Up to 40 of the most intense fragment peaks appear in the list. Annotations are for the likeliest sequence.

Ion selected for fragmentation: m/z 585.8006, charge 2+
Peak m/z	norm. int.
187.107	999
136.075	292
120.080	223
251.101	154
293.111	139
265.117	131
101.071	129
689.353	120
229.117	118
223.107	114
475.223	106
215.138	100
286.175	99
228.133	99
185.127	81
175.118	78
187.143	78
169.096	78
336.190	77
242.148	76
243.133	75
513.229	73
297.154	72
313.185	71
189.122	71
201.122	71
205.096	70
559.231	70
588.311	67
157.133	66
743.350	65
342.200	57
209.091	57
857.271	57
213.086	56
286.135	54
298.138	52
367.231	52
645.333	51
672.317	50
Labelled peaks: 187.11 = y2; 286.14 = b3; 559.23 = b6; 672.32 = b7; 743.35 = b8; 169.10 = y2-H2O; 297.15 = y3-H2O; 298.14 = y3-NH3; 313.19 = int. ALQ; 101.07 = imm. Q
Rank 1: GDLDSAIALQPA
Probability: 90%
Modified residues: none | Theoretical neutral mass: 1169.5928 Da | Precursor error: -5.3 ppm | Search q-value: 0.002 | Specificity: one end was not made by the enzyme | Order not fixed by the main ion series: G1-L3, D4-A6, L9-Q10, P11-A12

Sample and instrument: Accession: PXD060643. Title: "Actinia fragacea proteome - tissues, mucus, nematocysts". Source organism: Actinia fragacea. Cleavage enzyme: trypsin. Instrument and fragmentation method: Q Exactive HF, HCD.